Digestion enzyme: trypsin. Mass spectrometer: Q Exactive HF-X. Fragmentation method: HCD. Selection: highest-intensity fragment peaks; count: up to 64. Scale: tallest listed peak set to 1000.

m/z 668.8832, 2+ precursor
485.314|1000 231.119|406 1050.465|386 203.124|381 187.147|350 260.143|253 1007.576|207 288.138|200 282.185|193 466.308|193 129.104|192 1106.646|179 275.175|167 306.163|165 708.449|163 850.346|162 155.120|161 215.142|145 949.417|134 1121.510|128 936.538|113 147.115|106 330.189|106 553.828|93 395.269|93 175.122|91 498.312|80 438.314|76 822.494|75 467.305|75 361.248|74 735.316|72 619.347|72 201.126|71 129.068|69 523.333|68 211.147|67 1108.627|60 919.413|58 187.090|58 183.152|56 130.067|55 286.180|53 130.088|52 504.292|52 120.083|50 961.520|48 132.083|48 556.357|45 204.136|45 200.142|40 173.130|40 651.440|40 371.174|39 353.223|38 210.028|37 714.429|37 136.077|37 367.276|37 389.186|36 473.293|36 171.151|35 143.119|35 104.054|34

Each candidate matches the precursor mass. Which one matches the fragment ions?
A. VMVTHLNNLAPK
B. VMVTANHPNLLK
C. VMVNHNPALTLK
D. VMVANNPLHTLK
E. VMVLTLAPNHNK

D

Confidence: confident
Interpreted peaks:
immonium M: 104.054
y1-H2O: 129.104
y1-NH3: 130.088
y1: 147.115
a2: 203.124
b2: 231.119
b3: 330.189
y3: 361.248
y4: 498.312
y9++: 504.292
y10++: 553.828
y11++: 619.347
y6: 708.449
y7: 822.494
y8: 936.538
y9: 1007.576
y10: 1106.646
Likely also present: TWTVDNEADMR, 2+, precursor 669.30. Ions: y1 175.122, b2 288.138, y2 306.163, b3 389.186, y6 735.316, y7 850.346, y8 949.417, y9 1050.465